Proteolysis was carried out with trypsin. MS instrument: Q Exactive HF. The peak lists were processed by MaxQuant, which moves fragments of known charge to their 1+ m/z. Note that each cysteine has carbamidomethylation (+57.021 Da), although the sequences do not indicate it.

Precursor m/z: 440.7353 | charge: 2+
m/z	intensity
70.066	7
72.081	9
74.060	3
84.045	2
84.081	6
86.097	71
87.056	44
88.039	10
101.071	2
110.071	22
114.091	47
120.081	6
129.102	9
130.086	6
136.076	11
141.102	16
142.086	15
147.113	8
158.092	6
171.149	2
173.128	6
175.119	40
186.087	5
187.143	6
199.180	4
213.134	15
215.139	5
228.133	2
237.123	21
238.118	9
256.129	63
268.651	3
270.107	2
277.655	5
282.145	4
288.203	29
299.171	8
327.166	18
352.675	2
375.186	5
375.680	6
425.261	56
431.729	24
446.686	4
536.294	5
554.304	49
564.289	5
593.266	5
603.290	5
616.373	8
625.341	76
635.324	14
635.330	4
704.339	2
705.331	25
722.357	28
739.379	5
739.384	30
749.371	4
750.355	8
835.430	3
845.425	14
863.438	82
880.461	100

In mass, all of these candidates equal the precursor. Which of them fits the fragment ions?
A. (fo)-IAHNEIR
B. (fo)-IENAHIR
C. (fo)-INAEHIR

It is C, (fo)-INAEHIR. Matched b and y ions per candidate: 5 for A, 6 for B and 11 for C.

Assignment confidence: 90%
Annotation: 84.045 [imm. E-H2O], 86.097 [imm. L/I], 87.056 [imm. N], 110.071 [imm. H], 114.091 [a1], 142.086 [b1], 158.092 [y1-NH3], 175.119 [y1], 186.087 [internal-NA], 228.133 [a2], 238.118 [b2-H2O], 256.129 [b2], 268.651 [y4-H2O(2+)], 277.655 [y4(2+)], 288.203 [y2], 299.171 [a3], 327.166 [b3], 425.261 [y3], 431.729 [p-H2O(2+)], 536.294 [y4-H2O], 554.304 [y4], 593.266 [b5], 625.341 [y5], 722.357 [y6-NH3], 739.384 [y6], 880.461 [p]